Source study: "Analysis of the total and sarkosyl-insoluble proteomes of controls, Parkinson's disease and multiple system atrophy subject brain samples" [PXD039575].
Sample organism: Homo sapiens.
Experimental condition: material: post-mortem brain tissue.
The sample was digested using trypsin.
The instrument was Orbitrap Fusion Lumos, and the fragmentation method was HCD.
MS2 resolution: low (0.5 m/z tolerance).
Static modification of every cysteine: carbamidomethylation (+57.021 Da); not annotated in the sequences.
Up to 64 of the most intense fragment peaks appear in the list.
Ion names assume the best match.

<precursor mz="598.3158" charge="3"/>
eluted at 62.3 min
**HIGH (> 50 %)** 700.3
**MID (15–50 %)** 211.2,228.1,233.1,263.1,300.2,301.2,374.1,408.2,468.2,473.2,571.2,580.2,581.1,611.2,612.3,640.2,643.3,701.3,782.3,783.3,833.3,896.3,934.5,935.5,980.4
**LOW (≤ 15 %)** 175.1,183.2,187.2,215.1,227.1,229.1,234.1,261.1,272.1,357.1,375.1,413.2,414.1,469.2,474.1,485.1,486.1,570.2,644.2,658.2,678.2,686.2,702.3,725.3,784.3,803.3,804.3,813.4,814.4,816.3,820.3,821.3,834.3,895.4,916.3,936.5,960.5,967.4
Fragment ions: 700.3 is y8; 701.3 is y8 13C; 783.3 is y15++; 374.1 is y4; 473.2 is y5; 833.3 is b7; 643.3 is y7; 228.1 is b2; 980.4 is b8; 175.1 is y1; 813.4 is y9; 686.2 is b6; 375.1 is y4 13C; 960.5 is y10; 834.3 is b7 13C; 816.3 is b7-NH3; 357.1 is y4-NH3; 474.1 is y5 13C; 644.2 is y7 13C
Putative IDs: {"LNLDTEM(+15.99)FIGGLVGAAR": "99%"}
Chemical formula: C78H129N21O25S
Error: +3.7 ppm
Cleavages seen: 9 of 16
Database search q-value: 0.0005
Protein's organism: Homo sapiens
Order taken from the database: L1-N2, L3-E6, G11-L12, G14-A16